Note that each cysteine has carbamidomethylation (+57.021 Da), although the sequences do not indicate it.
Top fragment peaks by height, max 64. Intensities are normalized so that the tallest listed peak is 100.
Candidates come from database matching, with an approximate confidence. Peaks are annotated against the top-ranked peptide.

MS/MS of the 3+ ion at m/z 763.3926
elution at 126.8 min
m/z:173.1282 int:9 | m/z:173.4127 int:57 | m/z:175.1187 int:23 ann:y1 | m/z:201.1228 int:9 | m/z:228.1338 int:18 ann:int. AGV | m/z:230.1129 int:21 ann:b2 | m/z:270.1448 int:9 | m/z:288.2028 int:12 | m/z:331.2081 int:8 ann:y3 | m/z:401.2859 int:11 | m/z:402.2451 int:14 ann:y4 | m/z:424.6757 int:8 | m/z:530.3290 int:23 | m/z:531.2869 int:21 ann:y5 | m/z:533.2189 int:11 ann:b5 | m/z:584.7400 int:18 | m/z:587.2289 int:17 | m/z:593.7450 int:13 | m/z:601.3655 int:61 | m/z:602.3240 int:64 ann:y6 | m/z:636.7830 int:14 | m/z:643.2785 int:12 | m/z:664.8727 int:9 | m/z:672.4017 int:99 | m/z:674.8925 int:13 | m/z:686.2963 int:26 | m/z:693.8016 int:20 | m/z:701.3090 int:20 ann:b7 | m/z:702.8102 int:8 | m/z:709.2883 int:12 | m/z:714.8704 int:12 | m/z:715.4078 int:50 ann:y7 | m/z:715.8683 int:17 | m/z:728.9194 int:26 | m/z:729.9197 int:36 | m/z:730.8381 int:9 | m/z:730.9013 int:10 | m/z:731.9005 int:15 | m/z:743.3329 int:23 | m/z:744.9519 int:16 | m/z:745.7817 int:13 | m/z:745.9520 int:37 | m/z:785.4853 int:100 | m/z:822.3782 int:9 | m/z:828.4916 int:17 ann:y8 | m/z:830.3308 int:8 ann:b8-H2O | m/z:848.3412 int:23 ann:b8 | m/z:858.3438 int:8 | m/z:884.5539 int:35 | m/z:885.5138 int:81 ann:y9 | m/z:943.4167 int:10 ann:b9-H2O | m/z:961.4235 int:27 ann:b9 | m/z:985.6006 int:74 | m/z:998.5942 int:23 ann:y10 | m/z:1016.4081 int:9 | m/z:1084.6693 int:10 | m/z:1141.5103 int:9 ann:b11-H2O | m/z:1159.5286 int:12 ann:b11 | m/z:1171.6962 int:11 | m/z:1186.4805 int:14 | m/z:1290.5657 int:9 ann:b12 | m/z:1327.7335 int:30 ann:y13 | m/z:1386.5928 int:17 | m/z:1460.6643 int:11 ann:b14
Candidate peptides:
#1 TQTSDPAM[Oxidation]LPTMIGLLAEAGVR, fair, 75%
#2 anything else, speculative, 25%

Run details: Species of origin: Homo sapiens. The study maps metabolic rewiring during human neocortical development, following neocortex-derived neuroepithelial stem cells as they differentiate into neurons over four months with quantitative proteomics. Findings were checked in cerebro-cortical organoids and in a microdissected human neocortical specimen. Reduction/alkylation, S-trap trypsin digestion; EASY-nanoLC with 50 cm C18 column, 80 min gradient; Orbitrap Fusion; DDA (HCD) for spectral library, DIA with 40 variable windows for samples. Proteins were proteolysed with trypsin. Instrument used: Orbitrap Fusion. Fragmentation used: HCD.